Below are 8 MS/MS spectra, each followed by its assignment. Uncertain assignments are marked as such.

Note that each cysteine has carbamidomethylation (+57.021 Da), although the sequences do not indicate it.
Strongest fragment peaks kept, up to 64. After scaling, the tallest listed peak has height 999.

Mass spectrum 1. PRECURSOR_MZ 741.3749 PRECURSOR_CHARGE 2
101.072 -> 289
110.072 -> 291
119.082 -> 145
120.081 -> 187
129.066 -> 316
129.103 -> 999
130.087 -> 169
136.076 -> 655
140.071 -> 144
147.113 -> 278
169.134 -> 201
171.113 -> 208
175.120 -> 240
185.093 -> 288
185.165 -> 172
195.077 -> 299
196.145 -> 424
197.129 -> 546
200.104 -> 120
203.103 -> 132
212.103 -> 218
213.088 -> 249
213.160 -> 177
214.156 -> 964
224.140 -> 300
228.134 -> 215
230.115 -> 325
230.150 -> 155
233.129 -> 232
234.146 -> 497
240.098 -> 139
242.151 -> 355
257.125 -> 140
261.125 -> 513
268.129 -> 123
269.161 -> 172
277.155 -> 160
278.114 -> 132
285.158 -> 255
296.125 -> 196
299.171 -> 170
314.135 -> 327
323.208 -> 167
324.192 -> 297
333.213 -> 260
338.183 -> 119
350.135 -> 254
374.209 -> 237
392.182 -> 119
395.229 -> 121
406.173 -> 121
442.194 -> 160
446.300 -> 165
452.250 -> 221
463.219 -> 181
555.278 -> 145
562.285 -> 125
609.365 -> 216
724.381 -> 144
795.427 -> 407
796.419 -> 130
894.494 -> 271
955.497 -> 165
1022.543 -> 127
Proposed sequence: ETTQQVADYLVSK
Reliability: 99%
Alternatives: none close
Mods: none
Calculated monoisotopic mass: 1480.7409 Da
Precursor error: -3.8 ppm
Observed mass: 1480.735 Da
Order not shown by the fragments: E1-Q4
Matched peaks:
| m/z | ion |
|---|---|
| 129.103 | y1-H2O+ |
| 136.076 | Imm-Y |
| 234.146 | y2+ |
| 795.427 | y7+ |
| 314.135 | b3-H2O+ |
| 101.072 | Imm-Q |
| 147.113 | y1+ |
| 894.494 | y8+ |
| 333.213 | y3+ |
| 350.135 | int ADY |
| 213.088 | b2-H2O+ |
| 609.365 | y5+ |
| 463.219 | int ADYL |
| 299.171 | int QVA |
| 130.087 | y1-NH3+ |
| 446.300 | y4+ |
| 442.194 | b4-H2O+ |
| 724.381 | y6+ |
| 203.103 | a2+ |
| 1022.543 | y9+ |
| 392.182 | int DYL |

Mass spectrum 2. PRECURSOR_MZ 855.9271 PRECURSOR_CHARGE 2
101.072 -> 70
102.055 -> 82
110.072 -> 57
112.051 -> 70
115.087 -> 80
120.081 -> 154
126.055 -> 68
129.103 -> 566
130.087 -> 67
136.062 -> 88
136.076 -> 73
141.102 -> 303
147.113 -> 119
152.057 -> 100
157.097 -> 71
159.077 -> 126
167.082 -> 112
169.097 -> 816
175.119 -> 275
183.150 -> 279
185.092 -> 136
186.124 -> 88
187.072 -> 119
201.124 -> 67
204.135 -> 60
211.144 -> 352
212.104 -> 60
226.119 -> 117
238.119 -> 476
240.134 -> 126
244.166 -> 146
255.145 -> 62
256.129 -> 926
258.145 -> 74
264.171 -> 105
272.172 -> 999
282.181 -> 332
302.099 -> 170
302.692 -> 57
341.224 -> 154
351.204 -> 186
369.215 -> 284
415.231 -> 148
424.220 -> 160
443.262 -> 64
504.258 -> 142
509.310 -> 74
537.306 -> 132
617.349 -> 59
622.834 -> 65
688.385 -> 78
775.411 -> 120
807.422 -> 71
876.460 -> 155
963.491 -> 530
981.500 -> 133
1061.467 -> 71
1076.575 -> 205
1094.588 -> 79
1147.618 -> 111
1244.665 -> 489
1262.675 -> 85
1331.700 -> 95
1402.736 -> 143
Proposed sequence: IPASPAISTSALYS(ph)PR
Reliability: 99%
Alternatives: none close
Mods: phosphorylation on S14
Calculated monoisotopic mass: 1709.8390 Da
Precursor error: +0.4 ppm
Observed mass: 1709.840 Da
Order not shown by the fragments: I1-P2, P5-A6, S8-S14
Matched peaks:
| m/z | ion |
|---|---|
| 272.172 | y2+ |
| 256.129 | int PAS |
| 169.097 | int PA |
| 963.491 | y9-H3PO4+ |
| 1244.665 | y12-H3PO4+ |
| 238.119 | int PAS-H2O |
| 211.144 | b2+ |
| 282.181 | b3+ |
| 141.102 | int PA-CO |
| 369.215 | b4+ |
| 183.150 | a2+ |
| 175.119 | y1+ |
| 1076.575 | y10-H3PO4+ |
| 351.204 | b4-H2O+ |
| 424.220 | int PASPA |
| 876.460 | y8-H3PO4+ |
| 1402.736 | y14-H3PO4+ |
| 504.258 | y4-H3PO4+ |
| 185.092 | int SP |
| 537.306 | b6+ |
| 159.077 | int AS |
| 775.411 | y7-H3PO4+ |
| 167.082 | int SP-H2O |
| 1147.618 | y11-H3PO4+ |
| 264.171 | b3-H2O+ |
| 1331.700 | y13-H3PO4+ |
| 688.385 | y6-H3PO4+ |
| 509.310 | a6+ |
| 136.076 | Imm-Y |
| 1061.467 | y9+ |
| 157.097 | int SP-CO |
| 201.124 | int IS |
| 622.834 | y12-H3PO4++ |
| 255.145 | y2-NH3+ |

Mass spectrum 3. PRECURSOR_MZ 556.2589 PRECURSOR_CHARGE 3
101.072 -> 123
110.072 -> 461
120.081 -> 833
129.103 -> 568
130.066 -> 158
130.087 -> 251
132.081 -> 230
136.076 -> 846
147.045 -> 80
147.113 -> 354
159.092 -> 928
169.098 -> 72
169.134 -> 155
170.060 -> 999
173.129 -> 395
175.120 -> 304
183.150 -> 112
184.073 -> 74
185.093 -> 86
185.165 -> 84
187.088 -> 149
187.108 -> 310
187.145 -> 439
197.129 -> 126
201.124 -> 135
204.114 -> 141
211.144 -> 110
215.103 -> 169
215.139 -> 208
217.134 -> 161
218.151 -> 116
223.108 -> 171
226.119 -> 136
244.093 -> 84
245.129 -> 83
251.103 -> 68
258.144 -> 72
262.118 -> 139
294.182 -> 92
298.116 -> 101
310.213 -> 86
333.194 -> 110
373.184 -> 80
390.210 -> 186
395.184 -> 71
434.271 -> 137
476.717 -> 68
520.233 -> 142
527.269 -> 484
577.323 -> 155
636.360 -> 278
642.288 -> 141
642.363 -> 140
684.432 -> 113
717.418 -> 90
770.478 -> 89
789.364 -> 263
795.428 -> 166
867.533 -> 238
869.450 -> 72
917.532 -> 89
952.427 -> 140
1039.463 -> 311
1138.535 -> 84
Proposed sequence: WQDVVSYFDHSGAR
Reliability: 99%
Alternatives: none close
Mods: none
Calculated monoisotopic mass: 1665.7536 Da
Precursor error: +0.8 ppm
Observed mass: 1665.755 Da
Order not shown by the fragments: W1-V4, F8-D9, S11-A13
Matched peaks:
| m/z | ion |
|---|---|
| 159.092 | Imm-W |
| 136.076 | Imm-Y |
| 120.081 | Imm-F |
| 527.269 | y5+ |
| 110.072 | Imm-H |
| 1039.463 | y9+ |
| 175.120 | y1+ |
| 789.364 | y7+ |
| 390.210 | y4+ |
| 520.233 | y9++ |
| 952.427 | y8+ |
| 101.072 | Imm-Q |
| 298.116 | b2-NH3+ |
| 1138.535 | y10+ |
| 373.184 | y4-NH3+ |
| 395.184 | y7++ |
| 476.717 | y8++ |

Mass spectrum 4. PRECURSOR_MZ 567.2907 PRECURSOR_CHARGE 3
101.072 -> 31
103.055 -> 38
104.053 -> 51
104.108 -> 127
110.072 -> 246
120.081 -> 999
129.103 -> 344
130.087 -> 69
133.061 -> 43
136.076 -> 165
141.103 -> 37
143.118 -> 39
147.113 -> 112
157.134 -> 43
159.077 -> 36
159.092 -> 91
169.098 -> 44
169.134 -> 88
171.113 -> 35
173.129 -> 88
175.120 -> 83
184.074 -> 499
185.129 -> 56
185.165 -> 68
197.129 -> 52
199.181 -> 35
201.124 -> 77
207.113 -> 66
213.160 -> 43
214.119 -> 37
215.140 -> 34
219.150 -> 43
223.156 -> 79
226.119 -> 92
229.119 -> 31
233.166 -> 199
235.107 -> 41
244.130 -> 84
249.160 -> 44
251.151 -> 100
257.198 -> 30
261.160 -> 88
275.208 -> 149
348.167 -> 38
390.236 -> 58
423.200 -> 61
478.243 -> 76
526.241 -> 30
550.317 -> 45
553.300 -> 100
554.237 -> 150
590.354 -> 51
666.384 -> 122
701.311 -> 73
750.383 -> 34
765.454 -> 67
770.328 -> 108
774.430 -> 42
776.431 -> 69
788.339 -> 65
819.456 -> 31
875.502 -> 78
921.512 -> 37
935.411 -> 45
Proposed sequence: HLDGMFSFVLYDKK
Reliability: 99%
Alternatives: none close
Mods: none
Calculated monoisotopic mass: 1698.8440 Da
Precursor error: +3.7 ppm
Observed mass: 1698.850 Da
Order not shown by the fragments: H1-L2, D3-G4
Matched peaks:
| m/z | ion |
|---|---|
| 120.081 | Imm-F |
| 129.103 | y1-H2O+ |
| 110.072 | Imm-H |
| 136.076 | Imm-Y |
| 554.237 | b5+ |
| 275.208 | y2+ |
| 666.384 | y5+ |
| 147.113 | y1+ |
| 770.328 | b7-H2O+ |
| 251.151 | b2+ |
| 553.300 | y4+ |
| 244.130 | int DK |
| 223.156 | a2+ |
| 201.124 | int LD-CO |
| 701.311 | b6+ |
| 130.087 | y1-NH3+ |
| 185.165 | int VL-CO |
| 765.454 | y6+ |
| 207.113 | int FS-CO |
| 788.339 | b7+ |
| 423.200 | b4+ |
| 390.236 | y3+ |
| 104.053 | Imm-M |
| 935.411 | b8+ |
| 213.160 | int VL |
| 235.107 | int FS |
| 348.167 | b3-H2O+ |
| 229.119 | int LD |
| 257.198 | y2-H2O+ |

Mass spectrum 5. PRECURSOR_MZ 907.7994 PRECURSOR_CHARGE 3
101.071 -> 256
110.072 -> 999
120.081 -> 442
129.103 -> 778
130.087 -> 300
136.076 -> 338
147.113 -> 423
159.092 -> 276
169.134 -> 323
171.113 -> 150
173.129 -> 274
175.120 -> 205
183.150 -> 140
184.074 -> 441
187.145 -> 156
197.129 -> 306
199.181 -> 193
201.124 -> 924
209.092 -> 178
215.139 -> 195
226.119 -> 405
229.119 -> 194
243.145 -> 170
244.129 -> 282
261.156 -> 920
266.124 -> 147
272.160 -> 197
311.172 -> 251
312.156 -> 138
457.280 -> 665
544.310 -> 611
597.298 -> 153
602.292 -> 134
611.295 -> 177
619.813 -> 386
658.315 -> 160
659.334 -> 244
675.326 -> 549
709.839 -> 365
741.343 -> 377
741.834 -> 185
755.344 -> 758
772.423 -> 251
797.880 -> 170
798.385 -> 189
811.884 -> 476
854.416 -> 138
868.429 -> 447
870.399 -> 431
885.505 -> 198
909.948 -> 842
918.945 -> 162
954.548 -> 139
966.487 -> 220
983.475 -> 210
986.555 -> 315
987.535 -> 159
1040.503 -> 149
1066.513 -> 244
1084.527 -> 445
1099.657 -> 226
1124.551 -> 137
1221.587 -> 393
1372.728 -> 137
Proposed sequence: DISDARPDITHQCLLTLLDSPVNK
Reliability: 99%
Alternatives: none close
Mods: only the fixed ones
Calculated monoisotopic mass: 2720.3803 Da
Precursor error: -1.5 ppm
Observed mass: 2720.376 Da
Order not shown by the fragments: D1-I2, S3-R6, P7-D8, P21-V22
Matched peaks:
| m/z | ion |
|---|---|
| 110.072 | Imm-H |
| 201.124 | a2+ |
| 261.156 | y2+ |
| 909.948 | b16-H2O++ |
| 129.103 | y1-H2O+ |
| 755.344 | b13++ |
| 457.280 | y4+ |
| 544.310 | y5+ |
| 675.326 | b12++ |
| 811.884 | b14++ |
| 868.429 | b15++ |
| 1084.527 | b10+ |
| 870.399 | b8+ |
| 147.113 | y1+ |
| 1221.587 | b11+ |
| 169.134 | int PV-CO |
| 986.555 | y9+ |
| 197.129 | int PV |
| 130.087 | y1-NH3+ |
| 244.129 | y2-NH3+ |
| 101.071 | Imm-Q |
| 311.172 | int PVN |
| 772.423 | y7+ |
| 659.334 | y6+ |
| 1066.513 | b10-H2O+ |
| 966.487 | b17-H2O++ |
| 983.475 | b9+ |
| 885.505 | y8+ |
| 215.139 | int IT |
| 229.119 | b2+ |
| 611.295 | b11++ |
| 243.145 | y2-H2O+ |
| 918.945 | b16++ |
| 658.315 | b6+ |
| 187.145 | int IT-CO |
| 266.124 | int HQ |
| 1124.551 | b20-NH3++ |
| 602.292 | b11-H2O++ |

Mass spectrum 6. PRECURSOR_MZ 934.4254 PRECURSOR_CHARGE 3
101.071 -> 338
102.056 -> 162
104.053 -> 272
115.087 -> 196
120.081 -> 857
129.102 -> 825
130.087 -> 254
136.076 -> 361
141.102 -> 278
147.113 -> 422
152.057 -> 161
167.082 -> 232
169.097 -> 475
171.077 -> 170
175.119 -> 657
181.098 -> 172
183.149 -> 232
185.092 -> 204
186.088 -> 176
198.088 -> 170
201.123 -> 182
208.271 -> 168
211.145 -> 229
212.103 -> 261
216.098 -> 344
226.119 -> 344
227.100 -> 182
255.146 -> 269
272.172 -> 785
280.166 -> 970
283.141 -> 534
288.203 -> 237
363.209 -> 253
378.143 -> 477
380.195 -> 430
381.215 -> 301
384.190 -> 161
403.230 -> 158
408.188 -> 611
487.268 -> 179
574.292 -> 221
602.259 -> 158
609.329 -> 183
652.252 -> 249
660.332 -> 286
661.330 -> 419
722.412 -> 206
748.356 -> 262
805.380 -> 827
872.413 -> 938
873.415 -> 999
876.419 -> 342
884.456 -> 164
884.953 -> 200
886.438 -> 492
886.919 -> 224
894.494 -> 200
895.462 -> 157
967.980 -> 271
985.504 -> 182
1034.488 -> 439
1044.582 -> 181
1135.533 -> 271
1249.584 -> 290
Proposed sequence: S(ph)PITLDLTSDFNPANTTGAGSSSSQPR
Reliability: 80%
Alternatives: SPIT(ph)LDLTSDFNPANTTGAGSSSSQPR (confidence 15%)
Too few site-determining ions to place the modification firmly.
Observed mass: 2800.254 Da
Matched peaks under the best match:
| m/z | ion |
|---|---|
| 280.166 | b3-H3PO4+ |
| 120.081 | Imm-F |
| 805.380 | y8+ |
| 272.172 | y2+ |
| 175.119 | y1+ |
| 283.141 | int NPA |
| 378.143 | b3+ |
| 1034.488 | y11+ |
| 661.330 | y6+ |
| 216.098 | int AGS |
| 876.419 | y9+ |
| 101.071 | Imm-Q |
| 381.215 | b4-H3PO4+ |
| 1249.584 | y13+ |
| 1135.533 | y12+ |
| 255.146 | y2-NH3+ |
| 748.356 | y7+ |
| 167.082 | b2-H3PO4+ |
| 574.292 | y5+ |
| 722.412 | b7-H3PO4+ |
| 609.329 | b6-H3PO4+ |
| 487.268 | y4+ |
| 186.088 | int GAG |
| 198.088 | int AGS-H2O |
| 384.190 | int PANT |

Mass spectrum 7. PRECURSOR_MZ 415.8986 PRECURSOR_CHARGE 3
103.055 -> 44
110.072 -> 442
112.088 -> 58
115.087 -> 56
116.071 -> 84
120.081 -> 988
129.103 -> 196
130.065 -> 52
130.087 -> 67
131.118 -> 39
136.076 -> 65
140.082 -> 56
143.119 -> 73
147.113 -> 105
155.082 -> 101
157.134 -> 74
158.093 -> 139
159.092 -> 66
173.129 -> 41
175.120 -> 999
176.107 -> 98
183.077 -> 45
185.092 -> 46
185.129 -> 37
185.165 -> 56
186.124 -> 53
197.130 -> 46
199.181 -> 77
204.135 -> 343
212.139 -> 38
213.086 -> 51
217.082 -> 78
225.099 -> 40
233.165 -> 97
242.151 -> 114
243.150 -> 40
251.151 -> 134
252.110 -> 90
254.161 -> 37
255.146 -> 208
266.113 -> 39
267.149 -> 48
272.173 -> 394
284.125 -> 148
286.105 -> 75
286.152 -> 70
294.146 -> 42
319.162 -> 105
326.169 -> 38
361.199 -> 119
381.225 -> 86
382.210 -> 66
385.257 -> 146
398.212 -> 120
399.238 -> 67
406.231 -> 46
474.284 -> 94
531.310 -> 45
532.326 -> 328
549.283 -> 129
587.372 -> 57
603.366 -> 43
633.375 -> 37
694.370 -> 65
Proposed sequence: FLHNTTFLPR
Reliability: 99%
Alternatives: none close
Mods: none
Calculated monoisotopic mass: 1244.6666 Da
Precursor error: +5.9 ppm
Observed mass: 1244.674 Da
Order not shown by the fragments: F1-T5
Matched peaks:
| m/z | ion |
|---|---|
| 175.120 | y1+ |
| 120.081 | Imm-F |
| 110.072 | Imm-H |
| 272.173 | y2+ |
| 532.326 | y4+ |
| 255.146 | y2-NH3+ |
| 385.257 | y3+ |
| 158.093 | y1-NH3+ |
| 251.151 | int LH |
| 233.165 | a2+ |
| 252.110 | int HN |
| 112.088 | Imm-R-NH3 |
| 243.150 | b2-H2O+ |
| 633.375 | y5+ |
| 254.161 | y2-H2O+ |

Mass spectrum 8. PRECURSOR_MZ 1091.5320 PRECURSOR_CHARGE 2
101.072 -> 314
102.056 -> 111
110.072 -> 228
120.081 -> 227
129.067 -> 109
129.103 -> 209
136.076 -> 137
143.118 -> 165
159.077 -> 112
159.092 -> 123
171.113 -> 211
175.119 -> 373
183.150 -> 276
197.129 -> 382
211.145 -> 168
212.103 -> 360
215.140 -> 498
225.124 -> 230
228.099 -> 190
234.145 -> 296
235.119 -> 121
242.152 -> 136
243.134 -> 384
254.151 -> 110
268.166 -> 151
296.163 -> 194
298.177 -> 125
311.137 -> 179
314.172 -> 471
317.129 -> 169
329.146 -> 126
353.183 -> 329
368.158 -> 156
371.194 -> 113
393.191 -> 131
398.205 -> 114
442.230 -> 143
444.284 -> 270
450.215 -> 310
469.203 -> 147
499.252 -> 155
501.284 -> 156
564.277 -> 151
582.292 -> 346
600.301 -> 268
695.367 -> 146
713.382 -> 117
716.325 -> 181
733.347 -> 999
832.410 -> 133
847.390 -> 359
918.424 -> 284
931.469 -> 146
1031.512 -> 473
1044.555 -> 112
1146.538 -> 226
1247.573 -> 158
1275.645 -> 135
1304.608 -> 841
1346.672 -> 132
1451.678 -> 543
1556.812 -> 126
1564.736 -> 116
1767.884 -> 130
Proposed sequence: IGTSGTTLFGTDLANPWGSMR
Reliability: 99%
Alternatives: none close
Mods: none
Calculated monoisotopic mass: 2181.0525 Da
Precursor error: -1.4 ppm
Observed mass: 2181.049 Da
Order not shown by the fragments: I1-G2, T3-L8, G10-T11, P16-W17, S19-M20
Matched peaks:
| m/z | ion |
|---|---|
| 733.347 | y6+ |
| 1304.608 | y12+ |
| 1451.678 | y13+ |
| 215.140 | int TL |
| 1031.512 | y9+ |
| 197.129 | int TL-H2O |
| 175.119 | y1+ |
| 212.103 | int NP |
| 847.390 | y7+ |
| 450.215 | y4+ |
| 918.424 | y8+ |
| 600.301 | b7-H2O+ |
| 120.081 | Imm-F |
| 1146.538 | y10+ |
| 171.113 | b2+ |
| 716.325 | y6-NH3+ |
| 143.118 | a2+ |
| 499.252 | b6-H2O+ |
| 393.191 | y3+ |
| 159.092 | Imm-W |
| 713.382 | b8-H2O+ |
| 398.205 | b5-H2O+ |
| 159.077 | int GT |
| 254.151 | b3-H2O+ |

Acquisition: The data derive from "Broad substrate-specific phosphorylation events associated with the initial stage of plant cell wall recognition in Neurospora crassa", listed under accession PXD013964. Derived from Neurospora crassa. Digested with trypsin. Instrument | Q Exactive.